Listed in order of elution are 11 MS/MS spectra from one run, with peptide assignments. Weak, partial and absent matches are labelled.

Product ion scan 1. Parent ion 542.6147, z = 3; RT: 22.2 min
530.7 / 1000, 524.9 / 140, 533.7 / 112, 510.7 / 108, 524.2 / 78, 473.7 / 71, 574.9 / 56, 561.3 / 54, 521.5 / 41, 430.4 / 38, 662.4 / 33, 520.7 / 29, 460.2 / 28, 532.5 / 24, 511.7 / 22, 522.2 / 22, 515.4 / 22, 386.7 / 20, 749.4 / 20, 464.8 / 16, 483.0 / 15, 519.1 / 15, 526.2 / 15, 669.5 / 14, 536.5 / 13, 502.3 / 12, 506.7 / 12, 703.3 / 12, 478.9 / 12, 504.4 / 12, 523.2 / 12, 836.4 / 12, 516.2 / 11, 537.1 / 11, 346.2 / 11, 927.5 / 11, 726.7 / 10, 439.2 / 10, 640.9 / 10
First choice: [+229.1629]-ALSTTSSSTTNGNR (prob. 0.90)
Protein match: Cerebral cavernous malformations 2 protein (CCM2, Q9BSQ5)
What each peak is:
430.4 → b7-H2O^2
460.2 → y4
473.7 → b8-H2O^2
524.2 → b9-H2O^2
533.7 → b9^2
561.3 → y5
574.9 → b10-H2O^2
662.4 → y6

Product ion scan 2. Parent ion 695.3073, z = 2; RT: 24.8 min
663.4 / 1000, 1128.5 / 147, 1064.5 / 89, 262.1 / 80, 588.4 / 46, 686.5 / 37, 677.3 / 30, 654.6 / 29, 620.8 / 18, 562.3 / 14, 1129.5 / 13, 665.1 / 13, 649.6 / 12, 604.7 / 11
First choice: [+229.1629]-NFASC[+57.0215]M[+15.9949]GDSR (prob. 0.90)
Protein match: Influenza virus NS1A-binding protein (IVNS1ABP, Q9Y6Y0)
What each peak is:
262.1 → y2
562.3 → b3
686.5 → precursor-H2O^2
1128.5 → b8
1129.5 → b8+i

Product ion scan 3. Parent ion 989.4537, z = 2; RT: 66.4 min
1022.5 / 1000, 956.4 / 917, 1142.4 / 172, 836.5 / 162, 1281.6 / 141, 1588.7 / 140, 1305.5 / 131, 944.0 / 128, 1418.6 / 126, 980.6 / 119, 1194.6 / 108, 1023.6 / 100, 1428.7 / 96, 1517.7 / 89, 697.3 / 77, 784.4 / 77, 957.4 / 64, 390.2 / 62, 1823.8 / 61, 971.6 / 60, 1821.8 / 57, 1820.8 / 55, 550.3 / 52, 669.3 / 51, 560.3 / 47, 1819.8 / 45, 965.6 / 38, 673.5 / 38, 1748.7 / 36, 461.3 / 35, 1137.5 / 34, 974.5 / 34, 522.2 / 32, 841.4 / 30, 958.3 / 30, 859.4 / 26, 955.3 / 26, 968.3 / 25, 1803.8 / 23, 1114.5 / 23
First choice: [+229.1629]-C[+57.0215]C[+57.0215]FSGDGEYIVAGSAR (prob. 0.99)
Protein match: Retinoblastoma-binding protein 5 (RBBP5, Q15291)
What each peak is:
461.3 → y5
522.2 → a2
550.3 → b2
560.3 → y6
669.3 → a3
673.5 → y7
697.3 → b3
784.4 → b4
836.5 → y8
841.4 → b5
956.4 → b6
957.4 → b6+i
965.6 → y9
980.6 → precursor-H2O^2
1022.5 → y10
1023.6 → y10+i
1114.5 → a8
1137.5 → y11
1142.4 → b8
1194.6 → y12
1281.6 → y13
1305.5 → b9
1418.6 → b10
1428.7 → y14
1517.7 → b11
1588.7 → y15 or b12
1803.8 → b15

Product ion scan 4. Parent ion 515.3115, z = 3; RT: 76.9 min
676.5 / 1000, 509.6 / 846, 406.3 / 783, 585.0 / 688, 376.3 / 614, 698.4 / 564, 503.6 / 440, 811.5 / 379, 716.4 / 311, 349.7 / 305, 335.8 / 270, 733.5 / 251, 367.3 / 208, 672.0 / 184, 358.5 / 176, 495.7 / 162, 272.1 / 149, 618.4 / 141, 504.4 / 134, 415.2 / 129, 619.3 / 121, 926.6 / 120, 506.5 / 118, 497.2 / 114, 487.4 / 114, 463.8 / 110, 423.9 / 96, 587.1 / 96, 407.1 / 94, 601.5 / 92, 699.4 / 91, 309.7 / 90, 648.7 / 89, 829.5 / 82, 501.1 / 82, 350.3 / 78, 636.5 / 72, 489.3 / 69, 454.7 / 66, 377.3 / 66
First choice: [+229.1629]-LQNIIDNQK[+229.1629] (prob. 0.99)
Protein match: Kinetochore protein NDC80 homolog (NDC80, O14777)
What each peak is:
309.7 → y3^2
349.7 → b4^2
367.3 → y4^2
376.3 → y1
377.3 → y1+i
406.3 → b5^2
423.9 → y5^2
454.7 → b6-H2O^2
463.8 → b6^2
487.4 → y2-NH3
504.4 → y2
509.6 → precursor-H2O^3
585.0 → b8^2
601.5 → y8^2
618.4 → y3
698.4 → b4
699.4 → b4+i
733.5 → y4
811.5 → b5
829.5 → y5-NH3
926.6 → b6

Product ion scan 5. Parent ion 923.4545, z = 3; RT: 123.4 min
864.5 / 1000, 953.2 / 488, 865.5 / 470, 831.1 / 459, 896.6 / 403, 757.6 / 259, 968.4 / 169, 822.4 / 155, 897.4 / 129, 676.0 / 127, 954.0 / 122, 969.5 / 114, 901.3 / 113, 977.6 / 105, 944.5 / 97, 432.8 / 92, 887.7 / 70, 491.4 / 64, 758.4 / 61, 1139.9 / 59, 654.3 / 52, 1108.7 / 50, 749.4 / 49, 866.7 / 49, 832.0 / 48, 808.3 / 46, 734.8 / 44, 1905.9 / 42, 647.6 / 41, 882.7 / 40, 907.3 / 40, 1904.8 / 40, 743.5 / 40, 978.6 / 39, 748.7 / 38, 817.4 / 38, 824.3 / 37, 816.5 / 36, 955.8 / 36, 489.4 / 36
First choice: [+229.1629]-YQTDC[+57.0215]APNNGYFMIPLYDK[+229.1629] (prob. 0.90)
What each peak is:
432.8 → y5^2
489.4 → y6^2
491.4 → y2
647.6 → b9^2
654.3 → y3
676.0 → b10^2
749.4 → y4-H2O
757.6 → b11^2
831.1 → b12^2
864.5 → y5
865.5 → y5+i
896.6 → b13^2
901.3 → y13^2
953.2 → b14^2
968.4 → b6
969.5 → b6+i
977.6 → y6
978.6 → y6+i
1108.7 → y7
1904.8 → b14
1905.9 → b14+i

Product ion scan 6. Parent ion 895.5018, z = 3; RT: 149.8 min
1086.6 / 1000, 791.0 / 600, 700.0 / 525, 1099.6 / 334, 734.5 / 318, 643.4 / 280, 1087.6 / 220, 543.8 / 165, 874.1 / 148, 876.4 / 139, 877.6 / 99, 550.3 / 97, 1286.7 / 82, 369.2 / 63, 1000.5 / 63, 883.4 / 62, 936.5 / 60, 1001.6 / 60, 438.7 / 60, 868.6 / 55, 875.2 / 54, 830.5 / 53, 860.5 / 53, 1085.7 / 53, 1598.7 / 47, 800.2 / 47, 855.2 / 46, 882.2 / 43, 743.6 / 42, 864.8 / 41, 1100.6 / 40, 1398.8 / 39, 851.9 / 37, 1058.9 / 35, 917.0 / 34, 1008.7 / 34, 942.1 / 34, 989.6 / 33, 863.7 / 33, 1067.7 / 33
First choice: [+229.1629]-DLENEGLVWISLPLPSTSQK[+229.1629] (prob. 0.90)
Protein match: Cell division cycle-associated protein 2 (CDCA2, Q69YH5)
What each peak is:
438.7 → y6^2
543.8 → y8^2
550.3 → b8^2
643.4 → b9^2
700.0 → b10^2
734.5 → b11-H2O^2
791.0 → b12-H2O^2
830.5 → b5
876.4 → y6
877.6 → y6+i
989.6 → y7
1000.5 → b7
1086.6 → y8
1087.6 → y8+i
1099.6 → b8
1100.6 → b8+i
1286.7 → y10
1398.8 → b10
1598.7 → b12

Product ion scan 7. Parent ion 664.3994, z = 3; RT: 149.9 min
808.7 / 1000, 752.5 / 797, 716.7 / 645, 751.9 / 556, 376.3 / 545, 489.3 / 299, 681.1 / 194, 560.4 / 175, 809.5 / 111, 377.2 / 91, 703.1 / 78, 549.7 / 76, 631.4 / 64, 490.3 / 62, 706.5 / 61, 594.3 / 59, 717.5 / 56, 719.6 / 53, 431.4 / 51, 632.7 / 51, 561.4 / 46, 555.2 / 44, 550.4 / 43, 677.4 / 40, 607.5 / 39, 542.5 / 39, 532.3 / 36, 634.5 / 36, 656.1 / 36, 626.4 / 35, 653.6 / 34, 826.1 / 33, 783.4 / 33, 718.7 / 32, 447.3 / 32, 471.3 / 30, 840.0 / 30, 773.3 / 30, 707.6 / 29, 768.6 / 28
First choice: [+229.1629]-VLVEITDVDFAALK[+229.1629] (prob. 0.90)
Protein match: SHC SH2 domain-binding protein 1 (SHCBP1, Q8NEM2)
What each peak is:
376.3 → y1
377.2 → y1+i
489.3 → y2
490.3 → y2+i
560.4 → y3
561.4 → y3+i
631.4 → y4
681.1 → b10^2
716.7 → b11^2
751.9 → b12^2
783.4 → b5
808.7 → b13^2

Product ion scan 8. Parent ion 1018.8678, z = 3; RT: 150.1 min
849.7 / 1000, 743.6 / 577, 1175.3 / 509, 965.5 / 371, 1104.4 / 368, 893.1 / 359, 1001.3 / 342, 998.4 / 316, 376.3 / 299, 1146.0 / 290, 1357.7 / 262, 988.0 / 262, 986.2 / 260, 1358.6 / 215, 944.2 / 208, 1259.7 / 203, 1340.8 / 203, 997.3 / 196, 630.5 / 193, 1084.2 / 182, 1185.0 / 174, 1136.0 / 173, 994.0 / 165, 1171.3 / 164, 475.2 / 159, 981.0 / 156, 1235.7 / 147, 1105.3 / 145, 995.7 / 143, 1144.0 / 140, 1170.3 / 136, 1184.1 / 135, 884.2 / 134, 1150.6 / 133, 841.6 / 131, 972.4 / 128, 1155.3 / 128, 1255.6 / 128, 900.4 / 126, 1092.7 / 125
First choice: [+229.1629]-NLINVLMNESPDPEPDC[+57.0215]DILAVK[+229.1629] (prob. 0.90)
Protein match: Trafficking protein particle complex subunit 11 (TRAPPC11, Q7Z392)
What each peak is:
376.3 → y1
475.2 → y2
630.5 → y9^2
743.6 → y11^2
849.7 → y13^2
893.1 → y14^2
995.7 → b16-H2O^2
1255.6 → b20^2
1259.7 → y9
1357.7 → b10
1358.6 → b10+i

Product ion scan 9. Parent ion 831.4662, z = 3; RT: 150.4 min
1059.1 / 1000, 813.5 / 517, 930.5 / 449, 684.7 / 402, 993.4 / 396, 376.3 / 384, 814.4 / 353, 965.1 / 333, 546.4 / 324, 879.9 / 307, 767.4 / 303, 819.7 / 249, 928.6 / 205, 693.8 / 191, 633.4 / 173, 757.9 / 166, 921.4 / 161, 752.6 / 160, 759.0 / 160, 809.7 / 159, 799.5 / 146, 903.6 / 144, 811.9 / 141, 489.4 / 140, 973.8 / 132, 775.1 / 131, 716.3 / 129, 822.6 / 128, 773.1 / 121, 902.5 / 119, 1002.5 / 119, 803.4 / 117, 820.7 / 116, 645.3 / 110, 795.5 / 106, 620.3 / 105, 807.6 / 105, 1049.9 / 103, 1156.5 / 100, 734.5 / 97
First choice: [+229.1629]-APVAIGVAAMSTAEM[+15.9949]LTSGLK[+229.1629] (prob. 0.50) / [+229.1629]-APVAIGVAAM[+15.9949]STAEMLTSGLK[+229.1629] (prob. 0.40)
The fragments leave the site open.
Protein match: Eukaryotic translation initiation factor 2D (EIF2D, P41214)
What each peak is, taking the likeliest candidate:
376.3 → y1
489.4 → y2
546.4 → y3
633.4 → y4
734.5 → y5
757.9 → y12^2
879.9 → b16^2
921.4 → b17-H2O^2
930.5 → b17^2
965.1 → b18-H2O^2
993.4 → b19-H2O^2
1002.5 → b19^2
1059.1 → b20^2

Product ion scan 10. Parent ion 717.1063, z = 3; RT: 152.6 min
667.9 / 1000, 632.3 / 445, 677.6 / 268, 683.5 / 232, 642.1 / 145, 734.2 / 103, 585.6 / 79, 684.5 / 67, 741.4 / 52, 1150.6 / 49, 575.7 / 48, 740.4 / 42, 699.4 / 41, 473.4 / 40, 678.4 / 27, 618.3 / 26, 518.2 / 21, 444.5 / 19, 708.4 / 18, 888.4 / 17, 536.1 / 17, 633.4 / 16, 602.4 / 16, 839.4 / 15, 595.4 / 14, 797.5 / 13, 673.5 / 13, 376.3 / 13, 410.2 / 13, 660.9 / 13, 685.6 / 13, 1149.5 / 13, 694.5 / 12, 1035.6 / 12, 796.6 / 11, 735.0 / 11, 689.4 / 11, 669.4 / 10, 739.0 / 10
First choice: [+229.1629]-SFLTTYQVLALPIPK[+229.1629] (prob. 0.90)
Protein match: WD repeat and SOCS box-containing protein 2 (WSB2, Q9NYS7)
What each peak is:
473.4 → y2
585.6 → b8^2
642.1 → b9^2
677.6 → b10^2
683.5 → y4
684.5 → y4+i
734.2 → b11^2

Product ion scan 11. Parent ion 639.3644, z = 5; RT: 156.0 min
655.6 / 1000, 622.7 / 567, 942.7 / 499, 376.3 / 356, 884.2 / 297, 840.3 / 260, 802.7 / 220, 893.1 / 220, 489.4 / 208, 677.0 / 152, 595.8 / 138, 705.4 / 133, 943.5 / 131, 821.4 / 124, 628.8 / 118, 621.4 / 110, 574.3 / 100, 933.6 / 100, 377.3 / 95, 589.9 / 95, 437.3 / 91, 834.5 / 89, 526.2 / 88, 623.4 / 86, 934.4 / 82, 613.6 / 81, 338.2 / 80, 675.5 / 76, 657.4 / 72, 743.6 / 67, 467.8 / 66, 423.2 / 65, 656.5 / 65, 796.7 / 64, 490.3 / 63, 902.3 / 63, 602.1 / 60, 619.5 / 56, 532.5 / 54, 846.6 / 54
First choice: [+229.1629]-VQSLVDTIREDPDSVPPIDVLWIK[+229.1629] (prob. 0.90)
Protein match: Sulfiredoxin-1 (SRXN1, Q9BYN0)
What each peak is:
338.2 → y3^2
376.3 → y1
377.3 → y1+i
489.4 → y2
490.3 → y2+i
526.2 → b3-H2O
621.4 → b9^2
655.6 → y9^2
675.5 → y3
743.6 → b11^2
884.2 → b14-H2O^2 or y21^3
893.1 → b14^2
933.6 → b15-H2O^2
942.7 → b15^2

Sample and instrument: The sample originates from Homo sapiens. Sample conditions: fraction: 17. Digest: trypsin. Acquisition details: instrument Orbitrap Fusion Lumos, fragmentation CID. MS2 resolution: low (0.5 m/z tolerance).